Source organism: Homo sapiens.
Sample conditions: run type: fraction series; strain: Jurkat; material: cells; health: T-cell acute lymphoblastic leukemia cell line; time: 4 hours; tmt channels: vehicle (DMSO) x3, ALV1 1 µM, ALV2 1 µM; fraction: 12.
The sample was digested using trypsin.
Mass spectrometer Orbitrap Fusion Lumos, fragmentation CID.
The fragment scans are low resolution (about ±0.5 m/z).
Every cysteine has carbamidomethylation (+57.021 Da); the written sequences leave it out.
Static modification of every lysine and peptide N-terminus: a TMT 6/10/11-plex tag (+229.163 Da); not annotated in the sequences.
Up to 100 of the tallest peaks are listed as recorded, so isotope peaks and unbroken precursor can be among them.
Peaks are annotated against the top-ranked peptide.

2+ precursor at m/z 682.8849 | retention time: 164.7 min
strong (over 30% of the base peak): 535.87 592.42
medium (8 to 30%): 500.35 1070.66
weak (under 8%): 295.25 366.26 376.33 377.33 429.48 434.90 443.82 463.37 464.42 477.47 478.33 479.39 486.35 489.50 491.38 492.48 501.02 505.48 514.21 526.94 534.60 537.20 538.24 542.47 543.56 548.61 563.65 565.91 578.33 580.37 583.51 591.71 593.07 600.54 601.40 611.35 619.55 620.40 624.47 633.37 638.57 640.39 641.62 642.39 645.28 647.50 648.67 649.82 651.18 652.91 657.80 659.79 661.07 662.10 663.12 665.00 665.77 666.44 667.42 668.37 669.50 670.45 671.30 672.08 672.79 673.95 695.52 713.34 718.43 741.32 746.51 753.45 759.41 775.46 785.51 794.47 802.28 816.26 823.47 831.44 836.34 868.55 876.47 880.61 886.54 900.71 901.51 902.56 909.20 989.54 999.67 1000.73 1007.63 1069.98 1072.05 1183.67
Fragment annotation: 295.25 (y2 +LY); 999.67 (b7); 500.35 (b7²⁺); 1070.66 (b8 +A); 673.95 (parent-H2O²⁺); 1000.73 (b7 iso1)
Peptide matches: {"QALQDTLALY": "90%"}
Modifications: only the fixed ones; Explained intensity: 16%; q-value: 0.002; From protein: Spectrin beta chain, non-erythrocytic 1 (SPTBN1, Q01082); Position in protein: 843-852; Protein's organism: Homo sapiens; Neutral mass: 1363.755 Da; Stretches of unproven order: Q1-L7, L9-Y10